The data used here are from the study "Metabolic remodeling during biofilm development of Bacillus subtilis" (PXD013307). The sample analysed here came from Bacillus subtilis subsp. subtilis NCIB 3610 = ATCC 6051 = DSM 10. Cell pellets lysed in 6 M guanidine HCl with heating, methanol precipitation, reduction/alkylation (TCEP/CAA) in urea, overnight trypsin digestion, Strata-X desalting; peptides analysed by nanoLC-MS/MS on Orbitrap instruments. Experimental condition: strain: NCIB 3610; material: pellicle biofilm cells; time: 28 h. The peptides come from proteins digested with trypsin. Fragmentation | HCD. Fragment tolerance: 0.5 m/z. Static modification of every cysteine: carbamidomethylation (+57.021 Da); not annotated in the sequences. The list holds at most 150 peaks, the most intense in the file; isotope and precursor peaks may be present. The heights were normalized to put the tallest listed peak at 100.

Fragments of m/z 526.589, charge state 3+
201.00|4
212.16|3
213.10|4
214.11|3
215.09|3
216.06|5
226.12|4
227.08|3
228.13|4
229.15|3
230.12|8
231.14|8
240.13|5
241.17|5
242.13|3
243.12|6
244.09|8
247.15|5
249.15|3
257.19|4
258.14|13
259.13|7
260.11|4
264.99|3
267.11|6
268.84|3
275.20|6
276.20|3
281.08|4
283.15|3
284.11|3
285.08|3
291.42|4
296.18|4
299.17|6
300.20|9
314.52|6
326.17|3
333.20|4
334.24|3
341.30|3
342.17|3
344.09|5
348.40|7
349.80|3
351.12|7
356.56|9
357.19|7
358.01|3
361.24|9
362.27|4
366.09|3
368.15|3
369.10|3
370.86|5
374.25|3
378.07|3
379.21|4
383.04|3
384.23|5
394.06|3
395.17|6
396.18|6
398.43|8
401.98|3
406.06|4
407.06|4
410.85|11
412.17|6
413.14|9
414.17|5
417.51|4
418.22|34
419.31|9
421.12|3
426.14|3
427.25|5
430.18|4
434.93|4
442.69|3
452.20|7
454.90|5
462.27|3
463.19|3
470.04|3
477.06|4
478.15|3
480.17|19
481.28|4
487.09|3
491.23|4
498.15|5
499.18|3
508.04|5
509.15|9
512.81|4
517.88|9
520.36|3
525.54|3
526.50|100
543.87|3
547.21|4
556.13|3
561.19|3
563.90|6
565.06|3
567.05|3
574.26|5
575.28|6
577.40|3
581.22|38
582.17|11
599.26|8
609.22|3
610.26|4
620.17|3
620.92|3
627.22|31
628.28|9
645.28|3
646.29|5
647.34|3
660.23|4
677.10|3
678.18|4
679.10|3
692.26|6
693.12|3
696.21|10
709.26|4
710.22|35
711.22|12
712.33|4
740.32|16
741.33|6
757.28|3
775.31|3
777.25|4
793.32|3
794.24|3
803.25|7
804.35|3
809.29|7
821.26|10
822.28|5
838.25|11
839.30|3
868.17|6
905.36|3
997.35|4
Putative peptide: NVHEFLQEYGWR
Match confidence: secure, 99%
Calculated monoisotopic mass: 1576.7423 Da | Intensity explained: 29% | Bonds covered: 8 of 11 | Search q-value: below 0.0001 | Protein match: Uncharacterized phosphotransferase YvkC (yvkC, O34796) | Position in protein: 529-540 | Protein's organism: Bacillus subtilis | Residues whose order the peaks leave open: N1-H3, W11-R12
Peak annotations: b3 351.12; y2 361.24; b6++ 370.86; y3 418.22; y3 M+1 419.31; b4 480.17; b4 M+1 481.28; y4 581.22; y4 M+1 582.17; b5 627.22; b5 M+1 628.28; y5-H2O 692.26; y5-H2O M+1 693.12; y5 710.22; y5 M+1 711.22; b6 740.32; b6 M+1 741.33; y6 838.25; y6 M+1 839.30; b8 997.35